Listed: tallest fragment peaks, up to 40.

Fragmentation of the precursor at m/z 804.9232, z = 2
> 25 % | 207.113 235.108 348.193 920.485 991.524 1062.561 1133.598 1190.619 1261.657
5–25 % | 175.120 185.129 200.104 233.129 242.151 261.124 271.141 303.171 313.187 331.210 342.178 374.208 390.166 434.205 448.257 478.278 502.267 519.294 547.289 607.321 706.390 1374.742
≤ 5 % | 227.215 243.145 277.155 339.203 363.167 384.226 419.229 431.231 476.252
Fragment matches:
175.120	y1 +R
331.210	y3 +GV
478.278	y4 +F
607.321	y5 +E
706.390	y6 +V
920.485	y8 +DV
991.524	y9 +A
1062.561	y10 +A
1133.598	y11 +A
1190.619	y12 +G
1261.657	y13 +A
1374.742	y14 +L
235.108	b2 +AY
348.193	b3 +L
419.229	b4 +A
476.252	b5 +G
547.289	b6 +A
207.113	a2
448.257	a5
519.294	a6
185.129	internal-LA
200.104	internal-AGA
242.151	internal-LAG
271.141	internal-AGAA
277.155	internal-YL
313.187	internal-LAGA
Plausible peptides:
#1 AYLAGAAADVVEFGVR (firm, 99%)
Modifications: none; Monoisotopic mass: 1607.8308 Da; Bond coverage: 12 of 15; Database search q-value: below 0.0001; Source protein: Vitellogenin 4 precursor (vtg4, A0A8M1NAN4); Position in protein: 668-683; Observed mass: 1607.832 Da

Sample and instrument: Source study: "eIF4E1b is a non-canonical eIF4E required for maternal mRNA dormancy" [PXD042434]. Derived from Danio rerio. Protease: trypsin. Fragment ions were generated by HCD.